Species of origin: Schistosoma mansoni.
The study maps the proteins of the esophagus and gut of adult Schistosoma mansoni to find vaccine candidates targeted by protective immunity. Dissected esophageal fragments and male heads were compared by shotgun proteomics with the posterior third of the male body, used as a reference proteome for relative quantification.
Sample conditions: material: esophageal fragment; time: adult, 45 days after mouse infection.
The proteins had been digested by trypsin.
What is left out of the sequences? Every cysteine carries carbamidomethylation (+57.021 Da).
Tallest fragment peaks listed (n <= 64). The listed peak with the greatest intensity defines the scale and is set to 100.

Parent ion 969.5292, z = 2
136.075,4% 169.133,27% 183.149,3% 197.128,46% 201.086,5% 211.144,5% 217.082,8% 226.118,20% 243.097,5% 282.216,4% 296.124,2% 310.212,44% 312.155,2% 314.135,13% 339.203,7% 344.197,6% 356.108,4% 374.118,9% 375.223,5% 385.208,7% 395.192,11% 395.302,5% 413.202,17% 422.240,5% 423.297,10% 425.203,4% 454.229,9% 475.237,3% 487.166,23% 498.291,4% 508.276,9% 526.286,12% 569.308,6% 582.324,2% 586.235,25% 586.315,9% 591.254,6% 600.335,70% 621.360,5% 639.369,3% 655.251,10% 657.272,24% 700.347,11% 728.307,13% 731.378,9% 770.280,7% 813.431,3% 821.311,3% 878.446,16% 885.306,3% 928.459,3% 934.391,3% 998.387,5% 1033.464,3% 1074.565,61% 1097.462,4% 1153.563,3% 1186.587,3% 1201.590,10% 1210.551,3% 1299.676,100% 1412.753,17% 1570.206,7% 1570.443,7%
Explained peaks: 375.223 -> y3; 600.335 -> y5; 731.378 -> y6; 878.446 -> y7; 1074.565 -> y9; 1299.676 -> y11; 1412.753 -> y12; 217.082 -> b2; 314.135 -> b3; 413.202 -> b4; 526.286 -> b5; 639.369 -> b6; 582.324 -> y5-H2O; 296.124 -> b3-H2O; 395.192 -> b4-H2O; 508.276 -> b5-H2O; 621.360 -> b6-H2O; 385.208 -> a4; 498.291 -> a5; 169.133 -> internal PV-CO; 183.149 -> internal LP-CO; 197.128 -> internal PV; 211.144 -> internal LP; 226.118 -> internal PQ; 310.212 -> internal PVI; 339.203 -> internal LPQ; 344.197 -> internal PVF; 422.240 -> internal PQPV; 423.297 -> internal PVIL; 454.229 -> internal PQLD; 475.237 -> internal PVFM; 569.308 -> internal PQPVF; 700.347 -> internal PQPVFM
Best match: SEPVILPQPVFMPQLDK
ID confidence: good
Modifications: none; Matched intensity: 72%; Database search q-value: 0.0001; Measured neutral mass: 1937.044 Da; Residues the ladder does not order: S1-E2, P7-Q8, P9-V10, P13-Q14, L15-K17